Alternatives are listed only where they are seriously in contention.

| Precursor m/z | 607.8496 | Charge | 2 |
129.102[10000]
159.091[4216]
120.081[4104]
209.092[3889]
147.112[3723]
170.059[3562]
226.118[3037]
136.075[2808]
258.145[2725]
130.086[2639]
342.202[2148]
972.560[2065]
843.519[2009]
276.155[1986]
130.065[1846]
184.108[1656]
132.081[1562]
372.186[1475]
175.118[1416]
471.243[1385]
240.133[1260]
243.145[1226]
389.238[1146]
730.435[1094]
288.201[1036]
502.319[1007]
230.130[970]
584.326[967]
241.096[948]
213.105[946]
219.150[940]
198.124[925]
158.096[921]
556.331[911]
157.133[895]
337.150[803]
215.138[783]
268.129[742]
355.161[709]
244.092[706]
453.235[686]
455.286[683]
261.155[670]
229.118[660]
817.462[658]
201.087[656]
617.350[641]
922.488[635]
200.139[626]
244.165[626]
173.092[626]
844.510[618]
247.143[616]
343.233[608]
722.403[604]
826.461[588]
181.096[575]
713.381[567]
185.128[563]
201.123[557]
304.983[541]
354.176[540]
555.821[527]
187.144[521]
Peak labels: {"y1-H2O": 129.102, "y1-NH3": 130.086, "y1": 147.112, "b2-NH3": 226.118, "b2": 243.145, "y2-H2O": 258.145, "y2": 276.155, "internal-LLD": 342.202, "b3-H2O": 354.176, "b3-NH3": 355.161, "b3": 372.186, "y3": 389.238, "internal-LLDL": 455.286, "internal-ELLD": 471.243, "y4": 502.319, "y5": 617.350, "b6": 713.381, "y6": 730.435, "b7": 826.461, "y7": 843.519, "y8": 972.560}
Putative peptide: NKELLDLIEK [very strong]
Chemical formula: C54H95N13O18
Matched intensity: 45%
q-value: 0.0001
Protein: Kinesin-like protein KIF20B (Kif20b, Q80WE4)
Species: Mus musculus

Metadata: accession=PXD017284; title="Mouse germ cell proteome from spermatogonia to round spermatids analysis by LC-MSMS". The origin of the sample is Mus musculus. Recorded for this sample: material: male germ cells; fraction: fraction 2. Enzyme used for proteolysis: trypsin. The measurements used Q Exactive HF as the mass spectrometer and HCD for fragmentation.